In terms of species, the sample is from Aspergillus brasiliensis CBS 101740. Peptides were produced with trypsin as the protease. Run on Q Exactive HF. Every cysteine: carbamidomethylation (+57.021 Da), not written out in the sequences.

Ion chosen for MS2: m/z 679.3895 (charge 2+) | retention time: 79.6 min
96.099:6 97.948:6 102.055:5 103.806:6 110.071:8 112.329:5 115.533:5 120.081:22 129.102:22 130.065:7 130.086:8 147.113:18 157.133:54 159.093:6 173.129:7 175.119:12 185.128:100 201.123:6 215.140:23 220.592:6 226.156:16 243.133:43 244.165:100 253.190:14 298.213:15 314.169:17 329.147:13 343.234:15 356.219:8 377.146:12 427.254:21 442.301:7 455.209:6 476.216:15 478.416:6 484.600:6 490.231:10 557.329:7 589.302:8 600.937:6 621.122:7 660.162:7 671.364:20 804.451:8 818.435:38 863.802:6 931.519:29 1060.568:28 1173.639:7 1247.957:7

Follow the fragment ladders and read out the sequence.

Precursor record: m/z 679.3895 | charge 2+ | neutral mass 1356.764 Da.

y ions: C-terminus first, starting mass water plus a proton (19.018):
y1 147.113: +128.095 = K
y2 244.165: +97.052 = P
y3 343.234: +99.069 = V
y4 442.301: +99.067 = V
y5 557.329: +115.028 = D
y6 671.364: +114.035 = N
y7 818.435: +147.071 = F
y8 931.519: +113.084 = L/I
y9 1060.568: +129.049 = E
y10 1173.639: +113.071 = L/I
Subtracting the last y ion from MH+: 184.13 = a gap, perhaps A + L/I

The b-ion series, read from the N-terminus, with a start of 1.007 (one proton):
b2 185.128: +184.121 = a gap, perhaps A + L/I
b3 298.213: +113.085 = L/I
b4 427.254: +129.041 = E

What the steps support is [184.121]LELFNDVVPK; they leave the rest open. L stands for leucine or isoleucine, which have the same mass.

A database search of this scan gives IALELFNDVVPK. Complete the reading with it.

184.121: IA, 184.121 by calculation
Its calculated mass is 1356.765 Da, and the precursor gives 1356.764.

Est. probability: 99%
Fragment matches:
mz,ion
147.113,y1
244.165,y2
343.234,y3
442.301,y4
557.329,y5
671.364,y6
818.435,y7
931.519,y8
1060.568,y9
1173.639,y10
185.128,b2
298.213,b3
427.254,b4
129.102,y1-H2O
130.086,y1-NH3
226.156,y2-H2O
157.133,a2
215.140,internal-LE-CO
243.133,internal-LE
314.169,internal-ALE
329.147,internal-NDV
356.219,internal-LEL
377.146,internal-FND
476.216,internal-FNDV
490.231,internal-LFND
102.055,imm. E
120.081,imm. F